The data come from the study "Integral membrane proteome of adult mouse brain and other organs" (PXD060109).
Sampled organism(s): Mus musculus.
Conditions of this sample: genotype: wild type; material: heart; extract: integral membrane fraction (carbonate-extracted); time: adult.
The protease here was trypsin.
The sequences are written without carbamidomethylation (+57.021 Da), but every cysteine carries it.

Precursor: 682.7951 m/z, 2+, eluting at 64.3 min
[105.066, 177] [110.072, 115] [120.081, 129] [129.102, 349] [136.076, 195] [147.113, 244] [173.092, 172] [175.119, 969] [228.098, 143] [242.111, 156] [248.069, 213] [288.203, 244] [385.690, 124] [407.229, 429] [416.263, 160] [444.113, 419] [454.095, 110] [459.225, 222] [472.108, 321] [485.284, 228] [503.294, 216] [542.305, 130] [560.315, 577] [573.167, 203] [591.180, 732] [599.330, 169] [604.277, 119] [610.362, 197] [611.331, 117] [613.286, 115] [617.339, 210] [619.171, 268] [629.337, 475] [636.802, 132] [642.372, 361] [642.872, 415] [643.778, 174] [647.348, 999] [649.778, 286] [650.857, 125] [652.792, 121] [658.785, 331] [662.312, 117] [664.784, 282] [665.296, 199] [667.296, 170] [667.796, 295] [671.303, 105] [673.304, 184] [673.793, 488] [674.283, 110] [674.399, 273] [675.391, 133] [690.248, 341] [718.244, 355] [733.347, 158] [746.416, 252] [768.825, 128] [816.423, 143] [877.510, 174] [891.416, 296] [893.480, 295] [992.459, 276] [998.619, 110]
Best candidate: SCAEFVSGSQLR, carrying an aluminium ion in place of three protons (+23.958 Da) at an undetermined site
Est. probability: 90%
Runners-up: none in contention
Protein: ATP synthase peripheral stalk subunit d, mitochondrial (Atp5pd, Q9DCX2)
Taxon: Mus musculus
Observed mass: 1363.576 Da
Ions assigned: immonium F at 120.08, y1 at 175.12, b2 at 248.07, y2 at 288.20, y3 at 416.26, a4 at 444.11, b4-H2O at 454.10, b4 at 472.11, y4-H2O at 485.28, y4 at 503.29, y5-H2O at 542.31, y5 at 560.32, a5 at 591.18, b5 at 619.17, y6-H2O at 629.34, y6 at 647.35, prec-H2O++ at 673.79, prec-NH3++ at 674.28, a6 at 690.25, b6 at 718.24, y7 at 746.42, y8 at 893.48